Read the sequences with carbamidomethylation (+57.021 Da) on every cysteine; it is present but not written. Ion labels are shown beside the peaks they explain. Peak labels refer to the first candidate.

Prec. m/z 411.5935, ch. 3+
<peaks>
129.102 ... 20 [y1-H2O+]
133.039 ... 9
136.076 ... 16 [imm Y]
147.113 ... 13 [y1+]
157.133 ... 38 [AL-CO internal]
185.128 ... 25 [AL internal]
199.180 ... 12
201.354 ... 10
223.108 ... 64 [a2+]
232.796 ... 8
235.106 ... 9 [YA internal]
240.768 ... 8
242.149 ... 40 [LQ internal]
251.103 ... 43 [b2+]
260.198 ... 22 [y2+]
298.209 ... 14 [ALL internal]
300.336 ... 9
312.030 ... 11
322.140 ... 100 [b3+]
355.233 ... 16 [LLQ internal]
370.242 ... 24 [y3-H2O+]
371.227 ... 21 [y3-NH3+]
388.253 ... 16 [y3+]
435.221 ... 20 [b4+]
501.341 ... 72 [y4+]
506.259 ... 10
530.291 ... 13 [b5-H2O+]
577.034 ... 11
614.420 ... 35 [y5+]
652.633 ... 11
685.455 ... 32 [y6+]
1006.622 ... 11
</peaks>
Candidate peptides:
1) SYALLALLQLK (confident)
Source protein: Complement C3 (C3, P01024); Precursor neutral mass: 1231.759 Da; Cleavage: one end was not made by the enzyme

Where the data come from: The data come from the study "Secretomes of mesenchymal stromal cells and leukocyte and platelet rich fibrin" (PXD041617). The sample was sourced from Homo sapiens. The sample: material: L-PRF conditioned medium; extract: conditioned medium, 3 kDa ultrafiltration. The protease here was trypsin. Which instrument and fragmentation? LTQ Orbitrap Elite and HCD.